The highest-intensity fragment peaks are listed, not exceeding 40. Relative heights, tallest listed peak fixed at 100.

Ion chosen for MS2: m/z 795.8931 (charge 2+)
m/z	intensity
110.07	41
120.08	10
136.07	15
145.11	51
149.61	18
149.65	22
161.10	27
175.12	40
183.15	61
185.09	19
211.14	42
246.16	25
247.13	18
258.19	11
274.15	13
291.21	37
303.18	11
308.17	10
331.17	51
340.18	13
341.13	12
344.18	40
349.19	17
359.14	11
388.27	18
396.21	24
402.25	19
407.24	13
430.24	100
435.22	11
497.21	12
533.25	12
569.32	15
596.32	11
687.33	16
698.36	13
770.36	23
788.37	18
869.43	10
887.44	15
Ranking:
1. (itraq4)-GEVPC(cam)TVTTASPLD	0.98
PTMs: an iTRAQ 4-plex tag on the N-terminus and carbamidomethylation on C5
Elemental formula: C64[13C]3H111N16[15N]O25S
Theoretical neutral mass: 1589.7729 Da
Precursor mass error: -0.8 ppm
Share of listed intensity explained: 42%
Cleavages seen: 7 of 13
Protein match: ATP synthase peripheral stalk subunit OSCP, mitochondrial (Atp5po, Q9DB20)
Taxon: Mus musculus
Observed mass: 1589.772 Da
Specificity: one end was not made by the enzyme
Residues whose order the peaks leave open: G1-E2, P4-C5, T8-S11, L13-D14
Ion assignments:
110.07	41	unknown
120.08	10	unknown
136.07	15	unknown
145.11	51	cleaved tag
149.61	18	unknown
149.65	22	unknown
161.10	27	unknown
175.12	40	unknown
183.15	61	unknown
185.09	19	unknown
211.14	42	unknown
246.16	25	unknown
247.13	18	y2
258.19	11	unknown
274.15	13	unknown
291.21	37	unknown
303.18	11	a2
308.17	10	unknown
331.17	51	b2
340.18	13	unknown
341.13	12	int PC(cam)T-H2O
344.18	40	y3
349.19	17	unknown
359.14	11	int PC(cam)T
388.27	18	unknown
396.21	24	unknown
402.25	19	a3
407.24	13	unknown
430.24	100	b3
435.22	11	unknown
497.21	12	unknown
533.25	12	unknown
569.32	15	unknown
596.32	11	unknown
687.33	16	b5
698.36	13	unknown
770.36	23	b6-H2O
788.37	18	b6
869.43	10	b7-H2O
887.44	15	b7

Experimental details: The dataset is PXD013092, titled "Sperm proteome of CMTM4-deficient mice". The biological source of the sample is Mus musculus. Digestion: trypsin. Spectra were acquired on Q Exactive.